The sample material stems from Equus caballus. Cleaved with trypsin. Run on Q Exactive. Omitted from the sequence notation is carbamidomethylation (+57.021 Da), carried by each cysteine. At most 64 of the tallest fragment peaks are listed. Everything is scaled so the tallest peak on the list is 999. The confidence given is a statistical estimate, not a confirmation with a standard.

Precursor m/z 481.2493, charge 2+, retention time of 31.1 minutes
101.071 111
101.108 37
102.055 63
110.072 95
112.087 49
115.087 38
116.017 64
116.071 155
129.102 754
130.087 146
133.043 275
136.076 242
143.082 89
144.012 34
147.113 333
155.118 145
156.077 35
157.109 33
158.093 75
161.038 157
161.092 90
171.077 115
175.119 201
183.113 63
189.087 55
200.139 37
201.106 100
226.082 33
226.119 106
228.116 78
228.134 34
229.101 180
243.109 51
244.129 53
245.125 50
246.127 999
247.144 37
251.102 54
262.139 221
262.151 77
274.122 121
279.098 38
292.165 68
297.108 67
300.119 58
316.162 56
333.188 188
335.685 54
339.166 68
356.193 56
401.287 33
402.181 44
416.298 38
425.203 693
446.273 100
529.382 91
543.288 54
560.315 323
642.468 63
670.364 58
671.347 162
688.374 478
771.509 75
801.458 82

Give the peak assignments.
| m/z | ion |
|---|---|
| 101.071 | immonium Q |
| 112.087 | immonium R-17 |
| 133.043 | a1 |
| 157.109 | y1-18 |
| 158.093 | y1-17 |
| 175.119 | y1 |
| 245.125 | y2-17 |
| 246.127 | a2 |
| 262.151 | y2 |
| 274.122 | b2 |
| 316.162 | y3-17 |
| 333.188 | y3 |
| 335.685 | y6-18^2 |
| 356.193 | internal-LQN |
| 402.181 | b3 |
| 446.273 | y4 |
| 543.288 | y5-17 |
| 560.315 | y5 |
| 670.364 | y6-18 |
| 671.347 | y6-17 |
| 688.374 | y6 |
| 801.458 | y7 |

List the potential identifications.
CLQNLASR - 0.99

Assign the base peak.
Ion: a2. m/z: 246.127. Corresponds to the first 2 residues (CL), charge 1+, minus CO.

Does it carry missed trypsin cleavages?
No.